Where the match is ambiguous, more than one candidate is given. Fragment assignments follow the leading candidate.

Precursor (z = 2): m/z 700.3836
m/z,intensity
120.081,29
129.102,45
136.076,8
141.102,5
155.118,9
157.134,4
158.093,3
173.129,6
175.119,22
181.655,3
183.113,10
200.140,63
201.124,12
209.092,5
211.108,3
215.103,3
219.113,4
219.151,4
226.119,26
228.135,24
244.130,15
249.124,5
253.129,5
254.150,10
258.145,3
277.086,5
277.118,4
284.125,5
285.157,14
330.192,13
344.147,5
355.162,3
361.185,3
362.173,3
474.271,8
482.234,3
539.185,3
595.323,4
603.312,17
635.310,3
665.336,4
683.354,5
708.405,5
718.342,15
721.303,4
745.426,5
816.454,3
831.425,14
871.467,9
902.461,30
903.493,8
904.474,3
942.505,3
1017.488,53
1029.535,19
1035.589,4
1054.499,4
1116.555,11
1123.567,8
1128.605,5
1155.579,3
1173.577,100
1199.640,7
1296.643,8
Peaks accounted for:
- y1, 175.119
- y9, 1029.535
- b2, 201.124
- b2-18, 183.113
- b3-18, 254.150
- y7, 871.467
- imm. Y, 136.076
- y11, 1199.640
- a2, 173.129
- y10, 1128.605
- y6, 708.405
- y5, 595.323
- y1-17, 158.093
- y8, 942.505
- y4, 482.234
Proposed peptide: VTAVSAYLISYGR
ID confidence: 0.99
Matched intensity: 17%
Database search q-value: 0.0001
Protein: Probable long-chain-fatty-acid--AMP ligase FadD30 (fadD30, P9WQ57)
Location: 45-57
Taxon: Mycobacterium tuberculosis
Precursor neutral mass: 1398.753 Da
Order taken from the database: V1-T2, S10-G12
Probably co-isolated: NIGVDALDELADR [z=2] - b2 228.135, b3 285.157, y3 361.185, y4 474.271, y5 603.312, y6 718.342, y7 831.425, y8 902.461, y9 1017.488, y10 1116.555, y11 1173.577

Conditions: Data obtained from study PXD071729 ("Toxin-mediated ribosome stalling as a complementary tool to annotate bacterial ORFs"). The sample derives from Mycobacterium tuberculosis H37Rv. The peptides result from digestion with trypsin. Acquisition instrument: Orbitrap Eclipse.